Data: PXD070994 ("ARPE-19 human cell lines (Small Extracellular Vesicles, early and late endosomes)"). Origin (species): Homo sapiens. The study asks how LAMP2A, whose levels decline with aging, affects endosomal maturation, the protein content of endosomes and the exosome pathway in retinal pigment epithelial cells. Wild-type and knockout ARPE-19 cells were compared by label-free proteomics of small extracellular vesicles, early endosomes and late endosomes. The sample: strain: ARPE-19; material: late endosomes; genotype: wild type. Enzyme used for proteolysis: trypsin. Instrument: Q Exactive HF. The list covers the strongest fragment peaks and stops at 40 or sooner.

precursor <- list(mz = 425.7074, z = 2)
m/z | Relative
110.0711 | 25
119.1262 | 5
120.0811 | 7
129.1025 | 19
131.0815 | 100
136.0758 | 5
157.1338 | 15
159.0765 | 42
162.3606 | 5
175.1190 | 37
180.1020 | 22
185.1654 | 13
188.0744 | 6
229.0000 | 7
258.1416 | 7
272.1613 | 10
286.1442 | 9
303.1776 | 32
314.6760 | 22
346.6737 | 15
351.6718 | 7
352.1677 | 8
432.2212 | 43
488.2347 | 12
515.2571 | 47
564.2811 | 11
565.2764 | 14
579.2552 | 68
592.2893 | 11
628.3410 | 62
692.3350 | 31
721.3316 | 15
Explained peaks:
| m/z | ion |
|---|---|
| 131.08 | a2 |
| 159.08 | b2 |
| 175.12 | y1 |
| 272.16 | b3 |
| 303.18 | y2 |
| 314.68 | y5-CH4SO 2+ |
| 346.67 | y5 2+ |
| 432.22 | y3 |
| 515.26 | y4-CH4SO |
| 579.26 | y4 |
| 628.34 | y5-CH4SO |
| 692.34 | y5 |
Possible identities:
#1 SALM[+15.9949]EQR (prob. 98%)
Modified residues: oxidation on M4 | Molecular formula: C33H59N11O13S | Calculated mass: 849.4015 Da | Error: -1.4 ppm | Matched intensity: 69% | Cleavages seen: 5 of 6 | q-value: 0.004 | Protein's organism: Homo sapiens | Order not shown by the fragments: S1-A2